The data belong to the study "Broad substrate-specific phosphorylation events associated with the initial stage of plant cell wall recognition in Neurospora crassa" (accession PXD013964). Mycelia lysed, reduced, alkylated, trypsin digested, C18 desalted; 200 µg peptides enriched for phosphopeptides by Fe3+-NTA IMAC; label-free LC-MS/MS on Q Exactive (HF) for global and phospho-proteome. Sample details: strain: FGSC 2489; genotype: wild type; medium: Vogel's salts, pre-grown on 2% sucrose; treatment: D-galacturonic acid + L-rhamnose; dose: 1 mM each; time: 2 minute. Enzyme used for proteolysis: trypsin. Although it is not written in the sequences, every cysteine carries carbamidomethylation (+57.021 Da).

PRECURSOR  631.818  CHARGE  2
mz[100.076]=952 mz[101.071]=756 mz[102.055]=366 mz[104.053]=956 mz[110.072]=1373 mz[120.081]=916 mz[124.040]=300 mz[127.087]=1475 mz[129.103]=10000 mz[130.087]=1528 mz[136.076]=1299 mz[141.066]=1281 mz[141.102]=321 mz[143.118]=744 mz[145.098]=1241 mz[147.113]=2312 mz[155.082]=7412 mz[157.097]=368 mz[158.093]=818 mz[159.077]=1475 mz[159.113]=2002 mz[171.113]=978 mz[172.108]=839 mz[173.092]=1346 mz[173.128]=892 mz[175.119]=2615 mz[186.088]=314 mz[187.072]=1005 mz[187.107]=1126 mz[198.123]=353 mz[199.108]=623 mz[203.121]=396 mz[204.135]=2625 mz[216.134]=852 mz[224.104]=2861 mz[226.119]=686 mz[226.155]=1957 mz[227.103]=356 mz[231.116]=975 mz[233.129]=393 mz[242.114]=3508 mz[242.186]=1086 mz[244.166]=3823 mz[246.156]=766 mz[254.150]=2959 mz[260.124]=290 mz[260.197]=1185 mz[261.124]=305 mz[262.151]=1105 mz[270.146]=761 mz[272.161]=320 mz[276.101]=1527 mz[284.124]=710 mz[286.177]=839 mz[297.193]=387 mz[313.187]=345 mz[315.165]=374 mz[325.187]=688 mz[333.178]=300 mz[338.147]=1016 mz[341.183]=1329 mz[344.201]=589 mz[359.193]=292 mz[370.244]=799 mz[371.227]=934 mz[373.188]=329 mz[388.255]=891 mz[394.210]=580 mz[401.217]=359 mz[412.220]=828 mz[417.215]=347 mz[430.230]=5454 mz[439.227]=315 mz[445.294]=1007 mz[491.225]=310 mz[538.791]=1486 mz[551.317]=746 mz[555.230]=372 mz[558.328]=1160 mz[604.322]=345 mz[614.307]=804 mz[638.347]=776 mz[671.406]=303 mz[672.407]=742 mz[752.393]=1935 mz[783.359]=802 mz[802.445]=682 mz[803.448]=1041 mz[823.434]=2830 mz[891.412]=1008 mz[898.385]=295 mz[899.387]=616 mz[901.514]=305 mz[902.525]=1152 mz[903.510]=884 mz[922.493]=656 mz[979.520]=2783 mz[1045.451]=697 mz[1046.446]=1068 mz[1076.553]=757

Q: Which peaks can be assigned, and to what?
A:
147.113  y1 +K
260.197  y2 +L
388.255  y3 +Q
551.317  y4 +Y
638.347  y5 +S
752.393  y6 +N
823.434  y7 +A
412.220  y7^2
922.493  y8 +V
979.520  y9 +G
538.791  y10^2 +P
187.072  b2 +GE
284.124  b3 +P
129.103  y1-H2O
130.087  y1-NH3
242.186  y2-H2O
370.244  y3-H2O
371.227  y3-NH3
159.077  a2
254.150  int PGV
325.187  int PGVA
439.227  int PGVAN
101.071  imm(Q)
102.055  imm(E)
136.076  imm(Y)

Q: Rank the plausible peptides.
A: GEPGVANSYQLK - probable, 90%

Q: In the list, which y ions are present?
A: y1, y2, y3, y4, y5, y6, y7, y8, y9 and y10.

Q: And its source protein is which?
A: Aerobactin siderophore biosynthesis protein iucB (NCU06062, Q7S4Y8), residues 35 to 46.

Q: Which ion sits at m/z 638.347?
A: It is y5 at m/z 638.347: the last 5 residues (SYQLK), charge 1+.